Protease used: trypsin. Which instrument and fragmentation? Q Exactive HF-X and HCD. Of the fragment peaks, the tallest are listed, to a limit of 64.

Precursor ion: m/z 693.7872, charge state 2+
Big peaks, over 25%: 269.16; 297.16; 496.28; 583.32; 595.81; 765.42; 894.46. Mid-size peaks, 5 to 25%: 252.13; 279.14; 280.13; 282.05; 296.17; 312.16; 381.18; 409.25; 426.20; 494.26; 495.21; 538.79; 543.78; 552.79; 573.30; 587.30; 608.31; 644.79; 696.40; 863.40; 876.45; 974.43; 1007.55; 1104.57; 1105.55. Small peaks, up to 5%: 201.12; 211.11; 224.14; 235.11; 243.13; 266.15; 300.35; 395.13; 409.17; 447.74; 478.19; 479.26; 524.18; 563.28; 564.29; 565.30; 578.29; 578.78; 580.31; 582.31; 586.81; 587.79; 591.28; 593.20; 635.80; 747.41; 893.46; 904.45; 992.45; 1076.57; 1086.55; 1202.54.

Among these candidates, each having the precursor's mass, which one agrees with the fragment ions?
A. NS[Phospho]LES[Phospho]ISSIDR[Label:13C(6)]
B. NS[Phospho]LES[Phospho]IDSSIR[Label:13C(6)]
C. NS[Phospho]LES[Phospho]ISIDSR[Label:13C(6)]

A (NS[Phospho]LES[Phospho]ISSIDR[Label:13C(6)]). Matched b and y ions: 10 for A, 7 for B and 8 for C.

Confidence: confident
Peaks accounted for: {"y5": 583.32, "y8-H3PO4": 894.46, "y7-H3PO4": 765.42, "b3-H3PO4": 297.16, "y4": 496.28, "y7": 863.40, "y6": 696.40, "b4-H3PO4": 426.20, "y2": 296.17, "y9-H3PO4": 1007.55, "b2": 282.05, "y3": 409.25, "y8-H2O": 974.43, "prec-H3PO4 2+": 644.79, "y2-NH3": 279.14, "y8": 992.45, "y5-H2O": 565.30, "y4-NH3": 479.26, "b5-H3PO4": 593.20, "internal LE": 243.13, "y8-H3PO4 2+": 447.74, "internal IS": 201.12, "b3": 395.13, "b4": 524.18}